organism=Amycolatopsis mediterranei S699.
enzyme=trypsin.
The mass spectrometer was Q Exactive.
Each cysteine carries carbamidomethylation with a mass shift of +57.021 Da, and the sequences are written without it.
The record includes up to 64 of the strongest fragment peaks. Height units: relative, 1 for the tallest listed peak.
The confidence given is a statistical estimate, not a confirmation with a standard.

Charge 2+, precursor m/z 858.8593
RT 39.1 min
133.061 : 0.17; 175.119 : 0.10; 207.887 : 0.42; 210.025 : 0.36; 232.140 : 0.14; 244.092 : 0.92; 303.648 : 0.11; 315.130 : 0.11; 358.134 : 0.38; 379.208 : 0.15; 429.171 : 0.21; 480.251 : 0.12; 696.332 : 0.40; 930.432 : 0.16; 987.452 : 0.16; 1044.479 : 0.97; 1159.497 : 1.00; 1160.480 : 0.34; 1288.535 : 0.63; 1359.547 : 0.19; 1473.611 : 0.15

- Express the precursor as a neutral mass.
  That works out to 1715.704 Da: (m/z − 1.00728) × 2.

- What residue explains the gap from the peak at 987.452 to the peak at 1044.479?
  Measured gap 57.027 versus residue mass 57.021: a match to glycine (G).

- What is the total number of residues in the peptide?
  The peptide is 16 residues long.

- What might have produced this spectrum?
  {"DQNAEDGGAYSETFGR": "high, 99%"}

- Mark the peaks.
  m/z 175.12: y1
m/z 232.14: y2
m/z 244.09: b2
m/z 315.13: int. NAE
m/z 358.13: b3
m/z 379.21: y3
m/z 429.17: b4
m/z 480.25: y4
m/z 696.33: y6
m/z 930.43: y8
m/z 987.45: y9
m/z 1044.48: y10
m/z 1159.50: y11
m/z 1288.54: y12
m/z 1473.61: y14

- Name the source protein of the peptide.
  Sortase-like protein (RAM_00195, A0A9R0U4L8), residues 263 to 278.